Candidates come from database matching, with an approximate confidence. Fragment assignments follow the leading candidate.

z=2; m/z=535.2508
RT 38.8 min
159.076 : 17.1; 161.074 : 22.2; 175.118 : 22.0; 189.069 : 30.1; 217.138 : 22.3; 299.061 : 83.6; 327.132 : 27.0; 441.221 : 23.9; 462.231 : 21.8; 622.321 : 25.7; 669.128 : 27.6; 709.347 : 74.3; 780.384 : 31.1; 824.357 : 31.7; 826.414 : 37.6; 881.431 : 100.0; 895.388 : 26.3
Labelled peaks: 881.431 y9, 709.347 y7, 780.384 y8, 189.069 b2, 622.321 y6, 441.221 y9²⁺, 161.074 a2, 159.076 internal AS
Top candidate: GMTASPEGVAK plus a sodium ion in place of a proton (+21.982 Da), site not determined
Estimated confidence: 40%
Also possible: nothing close
Measured neutral mass: 1068.487 Da

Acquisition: The biological material was derived from Pseudomonas aeruginosa PAO1. Sample conditions: material: cells; medium: M9 minimal medium; time: 16 h (mid-log phase). The peptides come from proteins digested with trypsin. The peptides were measured on Q Exactive.